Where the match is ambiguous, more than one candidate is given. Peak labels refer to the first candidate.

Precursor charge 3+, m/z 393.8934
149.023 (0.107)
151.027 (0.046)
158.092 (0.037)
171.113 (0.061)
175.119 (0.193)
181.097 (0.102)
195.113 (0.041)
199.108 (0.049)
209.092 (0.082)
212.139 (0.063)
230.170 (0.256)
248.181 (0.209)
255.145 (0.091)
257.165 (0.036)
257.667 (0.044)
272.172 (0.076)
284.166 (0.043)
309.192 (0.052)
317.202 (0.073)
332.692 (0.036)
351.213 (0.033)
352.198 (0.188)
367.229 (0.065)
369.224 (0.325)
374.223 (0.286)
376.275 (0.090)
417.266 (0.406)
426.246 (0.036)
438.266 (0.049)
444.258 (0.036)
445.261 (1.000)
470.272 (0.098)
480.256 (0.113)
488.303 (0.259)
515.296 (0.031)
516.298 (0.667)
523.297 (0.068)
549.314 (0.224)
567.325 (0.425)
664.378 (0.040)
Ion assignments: [(175.119, "y1 +R"), (272.172, "y2 +P"), (369.224, "y3 +P"), (470.272, "y4 +T"), (567.325, "y5 +P"), (284.166, "y5++"), (664.378, "y6 +P"), (332.692, "y6++"), (317.202, "b1 +[TMT6plex]-S"), (374.223, "b2 +G"), (445.261, "b3 +A"), (516.298, "b4 +A"), (158.092, "y1-NH3"), (255.145, "y2-NH3"), (351.213, "y3-H2O"), (352.198, "y3-NH3"), (549.314, "y5-H2O"), (417.266, "a3"), (488.303, "a4"), (171.113, "internal PT-CO"), (181.097, "internal PT-H2O"), (195.113, "internal PP"), (199.108, "internal PT"), (230.170, "whole tag")]
Ranked matches: {"[TMT6plex]-SGAAPPTPPR": "99%"}
PTMs: a TMT 6/10/11-plex tag on the N-terminus
Calculated mass: 1178.6611 Da
Precursor mass error: -2.3 ppm
Share of listed intensity explained: 82%
Backbone bonds with an ion: 9 of 9
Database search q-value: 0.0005
Protein match: Latent-transforming growth factor beta-binding protein 2 (LTBP2, Q14767)
Position in protein: 151-160
Observed mass: 1178.658 Da
Order taken from the database: none

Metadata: Sample species: Homo sapiens. The sample: material: lung tissue; clinical group: never-smoker lung adenocarcinoma without EGFR or ALK alteration; extract: tryptic peptides, high-pH reversed-phase fraction, global proteome; fraction: 2. The proteins had been digested by trypsin. Recorded with HCD fragmentation (instrument: Q Exactive).